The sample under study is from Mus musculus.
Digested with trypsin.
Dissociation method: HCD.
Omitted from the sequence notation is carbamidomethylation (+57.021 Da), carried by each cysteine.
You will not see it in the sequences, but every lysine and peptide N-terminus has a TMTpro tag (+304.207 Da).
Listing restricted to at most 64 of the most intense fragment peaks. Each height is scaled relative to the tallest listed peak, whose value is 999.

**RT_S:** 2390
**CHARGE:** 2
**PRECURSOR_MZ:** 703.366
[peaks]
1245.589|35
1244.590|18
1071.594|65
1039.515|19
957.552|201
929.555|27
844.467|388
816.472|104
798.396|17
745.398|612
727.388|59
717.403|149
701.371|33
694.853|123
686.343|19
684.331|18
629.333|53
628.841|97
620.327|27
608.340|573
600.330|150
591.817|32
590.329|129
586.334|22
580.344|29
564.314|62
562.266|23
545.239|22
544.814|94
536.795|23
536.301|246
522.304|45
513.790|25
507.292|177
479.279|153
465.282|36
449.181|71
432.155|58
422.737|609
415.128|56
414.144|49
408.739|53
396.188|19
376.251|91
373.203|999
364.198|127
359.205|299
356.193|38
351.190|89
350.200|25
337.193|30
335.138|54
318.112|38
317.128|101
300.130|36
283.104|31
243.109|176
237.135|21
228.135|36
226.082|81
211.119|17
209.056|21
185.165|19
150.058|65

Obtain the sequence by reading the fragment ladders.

Since the precursor at m/z 703.366 has charge 2+, its neutral mass is 1404.717 Da.

We read the y series from the C-terminus, starting from water plus a proton (19.018):
y1 150.058: +131.040 = M
y3 335.138: +185.080 = a gap that may be A + N, or G + Q (this step gives no order)
y4 449.181: +114.043 = N
y5 562.266: +113.085 = L/I
y7 798.396: +236.130 = a gap that may be H + V (this step gives no order)
What remains between the final y ion and the whole peptide (MH+)? 607.33 = a gap that may be M(+15.99) + R, after taking off the terminal +304.21 (this step gives no order)

The b ladder begins at 1.007 (a proton) and is read from the N-terminus:
b1 376.251: +375.244 = A with the terminal +304.21
b2 507.292: +131.041 = M
b3 608.340: +101.048 = T
b4 745.398: +137.058 = H
b5 844.467: +99.069 = V
b6 957.552: +113.085 = L/I
b7 1071.594: +114.042 = N
From the final b ion to the whole peptide (MH+ minus water): 316.12 = a gap that may be C(+57.02) + R (this step gives no order)

From these steps alone: AMTHVLN[185.080 Da]M. L is written for L/I.

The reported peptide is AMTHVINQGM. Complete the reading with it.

Gap 185.080 -> QG (185.080)
Total: 1404.718 Da calculated, 1404.717 Da from the precursor.

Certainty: secure, 99%
Assigned peaks:
150.058: y(1)
335.138: y(3)
449.181: y(4)
562.266: y(5)
798.396: y(7)
376.251: b(1)
507.292: b(2)
608.340: b(3)
745.398: b(4)
844.467: b(5)
422.737: b(5)++
957.552: b(6)
479.279: b(6)++
1071.594: b(7)
536.301: b(7)++
600.330: b(8)++
628.841: b(9)++
317.128: y(3)-H2O
318.112: y(3)-NH3
432.155: y(4)-NH3
545.239: y(5)-NH3
590.329: b(3)-H2O
727.388: b(4)-H2O
591.817: b(8)-NH3++
620.327: b(9)-NH3++
580.344: a(3)
717.403: a(4)
816.472: a(5)
929.555: a(6)
694.853: prec-NH3++
228.135: internal IN
237.135: internal HV
243.109: internal NQ
300.130: internal NQG
356.193: internal INQ